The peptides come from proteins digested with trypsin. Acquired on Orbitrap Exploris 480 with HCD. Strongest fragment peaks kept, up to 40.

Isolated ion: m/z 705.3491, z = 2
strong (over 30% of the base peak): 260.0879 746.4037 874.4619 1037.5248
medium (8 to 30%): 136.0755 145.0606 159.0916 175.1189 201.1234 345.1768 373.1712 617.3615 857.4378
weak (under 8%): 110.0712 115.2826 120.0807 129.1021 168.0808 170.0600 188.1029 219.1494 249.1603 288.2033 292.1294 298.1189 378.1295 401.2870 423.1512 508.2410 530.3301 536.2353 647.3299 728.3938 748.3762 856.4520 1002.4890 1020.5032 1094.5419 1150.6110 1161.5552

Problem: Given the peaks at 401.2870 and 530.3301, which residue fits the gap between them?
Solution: Observed difference: 129.0431. Matching residue: glutamate (E). Residue mass: 129.0426.

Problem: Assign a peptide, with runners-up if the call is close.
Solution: SGDIYQESEIIR
Reliability: confident, 99%

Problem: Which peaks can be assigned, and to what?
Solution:
136.0755 imm Y
145.0606 b2
175.1189 y1
260.0879 b3
288.2033 y2
292.1294 internal YQ
345.1768 a4
373.1712 b4
401.2870 y3
508.2410 a5
530.3301 y4
536.2353 b5
617.3615 y5
728.3938 y6-H2O
746.4037 y6
856.4520 y7-H2O
857.4378 y7-NH3
874.4619 y7
1020.5032 y8-NH3
1037.5248 y8
1150.6110 y9

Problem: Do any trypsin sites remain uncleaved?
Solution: There are none.

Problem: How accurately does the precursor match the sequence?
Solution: Since the calculated m/z is 705.3490, the error works out to +0.2 ppm.

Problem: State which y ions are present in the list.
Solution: y1, y2, y3, y4, y5, y6, y7, y8 and y9.

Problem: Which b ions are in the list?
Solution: b2, b3, b4 and b5.